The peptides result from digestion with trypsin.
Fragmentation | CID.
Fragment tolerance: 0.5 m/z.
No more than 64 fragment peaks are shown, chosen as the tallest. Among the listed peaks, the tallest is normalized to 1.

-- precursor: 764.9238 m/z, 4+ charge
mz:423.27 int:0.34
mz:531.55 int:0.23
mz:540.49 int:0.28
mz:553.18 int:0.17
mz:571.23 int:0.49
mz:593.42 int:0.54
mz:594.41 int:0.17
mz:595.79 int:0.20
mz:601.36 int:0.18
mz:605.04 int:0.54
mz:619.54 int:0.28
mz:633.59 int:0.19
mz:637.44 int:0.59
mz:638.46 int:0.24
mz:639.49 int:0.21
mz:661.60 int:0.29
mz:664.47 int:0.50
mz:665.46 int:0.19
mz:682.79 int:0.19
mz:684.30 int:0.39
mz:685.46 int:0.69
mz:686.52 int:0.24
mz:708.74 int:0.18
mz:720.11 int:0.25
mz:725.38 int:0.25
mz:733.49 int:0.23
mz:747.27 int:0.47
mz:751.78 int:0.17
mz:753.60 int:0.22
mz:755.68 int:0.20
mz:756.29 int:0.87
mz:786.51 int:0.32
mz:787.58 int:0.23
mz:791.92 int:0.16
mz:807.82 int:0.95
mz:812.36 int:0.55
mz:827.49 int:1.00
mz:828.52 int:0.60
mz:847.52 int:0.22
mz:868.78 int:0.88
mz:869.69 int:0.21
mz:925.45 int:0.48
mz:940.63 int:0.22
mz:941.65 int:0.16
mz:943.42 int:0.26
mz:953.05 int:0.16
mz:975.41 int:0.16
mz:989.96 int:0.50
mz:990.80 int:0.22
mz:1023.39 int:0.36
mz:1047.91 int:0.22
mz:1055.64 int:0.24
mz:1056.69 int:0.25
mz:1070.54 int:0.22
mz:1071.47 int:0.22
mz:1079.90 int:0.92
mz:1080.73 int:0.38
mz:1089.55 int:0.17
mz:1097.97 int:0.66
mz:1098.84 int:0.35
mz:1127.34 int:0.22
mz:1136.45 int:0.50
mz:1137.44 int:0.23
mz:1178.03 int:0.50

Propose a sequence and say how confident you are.
ETIRHPETDEIIIRPDELITPEIAKK - 0.99

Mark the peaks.
b(9)++ (540.49), b(15)+++ (601.36), b(10)++ (605.04), b(5) (637.44), b(5) isotope (638.46), b(11)++ (661.60), y(6) (685.46), y(6) isotope (686.52), y(13)++ (755.68), y(7) (786.51), y(21)+++ (807.82), y(14)++ (812.36), y(15)++ (868.78), y(16)++ (925.45), y(17)++ (989.96), b(17)++ (1023.39), b(18)++ (1079.90), y(19)++ (1097.97), b(19)-H2O++ (1127.34), b(19)++ (1136.45)

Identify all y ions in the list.
y6, y7, y13, y14, y15, y16, y17, y19 and y21.